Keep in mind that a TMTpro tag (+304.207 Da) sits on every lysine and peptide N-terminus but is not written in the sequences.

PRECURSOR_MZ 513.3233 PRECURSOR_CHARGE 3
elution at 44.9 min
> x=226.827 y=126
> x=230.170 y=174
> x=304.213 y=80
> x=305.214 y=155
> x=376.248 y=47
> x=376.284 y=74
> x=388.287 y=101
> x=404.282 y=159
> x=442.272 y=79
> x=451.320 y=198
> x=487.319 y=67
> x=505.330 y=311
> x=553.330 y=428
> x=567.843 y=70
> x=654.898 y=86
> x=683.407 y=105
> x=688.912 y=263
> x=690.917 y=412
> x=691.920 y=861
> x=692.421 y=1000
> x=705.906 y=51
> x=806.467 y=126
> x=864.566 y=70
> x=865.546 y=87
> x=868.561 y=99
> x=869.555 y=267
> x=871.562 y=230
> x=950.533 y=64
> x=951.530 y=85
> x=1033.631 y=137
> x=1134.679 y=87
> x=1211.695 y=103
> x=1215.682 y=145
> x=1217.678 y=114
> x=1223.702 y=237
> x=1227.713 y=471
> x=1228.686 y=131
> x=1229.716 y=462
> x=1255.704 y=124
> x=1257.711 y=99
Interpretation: VTPISERK - confident
Mods: only the fixed ones
Matched intensity: 18%
Cleavages seen: 4 of 7
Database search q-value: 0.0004
From protein: Citrate synthase (cit, Q6MK98)
Organism: Bdellovibrio bacteriovorus
Neutral mass: 1536.948 Da
Ion assignments: 304.213 is y2 2+, 305.214 is cleaved tag, 376.284 is a1, 404.282 is b1, 451.320 is y1, 487.319 is b2-H2O, 505.330 is b2, 567.843 is y7 2+, 806.467 is y4-NH3, 1033.631 is y6, 1134.679 is y7

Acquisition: Sample organism: Bdellovibrio bacteriovorus HD100. Recorded for this sample: strain: HD100 and K-12 MG1655; material: cell pellet; genotype: wild type; medium: Ca/HEPES buffer. For digestion, trypsin was used. Spectra from Orbitrap Fusion Lumos.